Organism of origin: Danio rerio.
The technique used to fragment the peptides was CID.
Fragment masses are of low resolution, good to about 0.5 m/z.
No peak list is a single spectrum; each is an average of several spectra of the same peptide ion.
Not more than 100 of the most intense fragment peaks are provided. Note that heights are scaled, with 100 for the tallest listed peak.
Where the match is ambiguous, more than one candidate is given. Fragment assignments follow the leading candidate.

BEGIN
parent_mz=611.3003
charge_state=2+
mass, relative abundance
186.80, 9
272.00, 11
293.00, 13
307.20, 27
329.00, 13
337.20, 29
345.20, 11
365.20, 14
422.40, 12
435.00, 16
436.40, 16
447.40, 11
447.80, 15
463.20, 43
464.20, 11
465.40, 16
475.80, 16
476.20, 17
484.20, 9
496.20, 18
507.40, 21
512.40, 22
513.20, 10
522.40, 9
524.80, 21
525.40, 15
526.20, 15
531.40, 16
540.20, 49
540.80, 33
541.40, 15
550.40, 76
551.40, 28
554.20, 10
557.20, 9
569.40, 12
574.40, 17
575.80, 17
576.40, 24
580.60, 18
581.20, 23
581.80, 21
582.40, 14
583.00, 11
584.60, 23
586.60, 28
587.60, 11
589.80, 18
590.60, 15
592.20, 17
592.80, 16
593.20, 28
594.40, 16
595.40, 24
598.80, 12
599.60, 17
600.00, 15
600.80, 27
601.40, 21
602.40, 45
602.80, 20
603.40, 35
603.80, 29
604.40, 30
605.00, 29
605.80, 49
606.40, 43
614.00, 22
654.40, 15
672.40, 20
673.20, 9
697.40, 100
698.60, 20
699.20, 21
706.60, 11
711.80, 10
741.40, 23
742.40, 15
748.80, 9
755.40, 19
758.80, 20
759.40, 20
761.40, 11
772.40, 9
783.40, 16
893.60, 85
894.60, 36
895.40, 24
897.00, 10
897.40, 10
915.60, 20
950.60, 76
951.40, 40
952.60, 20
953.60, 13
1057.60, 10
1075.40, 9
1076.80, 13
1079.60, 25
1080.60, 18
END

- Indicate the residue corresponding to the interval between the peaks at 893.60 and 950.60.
  The separation is 57.00, consistent with glycine (G) at residue mass 57.02.

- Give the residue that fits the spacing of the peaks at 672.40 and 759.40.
  Spacing 87.00 -> serine (S), residue mass 87.03.

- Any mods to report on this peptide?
  Yes, it carries carbamidomethylation on C11.

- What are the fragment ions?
  b3: 272.00
y2: 307.20
y4: 463.20
y4 iso1: 464.20
b6-H2O: 507.40
b6: 525.40
y10++: 540.20
y5: 550.40
y5 iso1: 551.40
precursor-H2O++: 602.40
b7-H2O: 654.40
b7: 672.40
y6: 697.40
y6 iso1: 698.60
b8-H2O: 741.40
b8: 759.40
y8: 893.60
y8 iso1: 894.60
b10: 915.60
y9: 950.60
y9 iso1: 951.40
b11-H2O: 1057.60
y10: 1079.60
y10 iso1: 1080.60

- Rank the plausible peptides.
  1. AAEGPVFSGVC[+57.0215]K: confident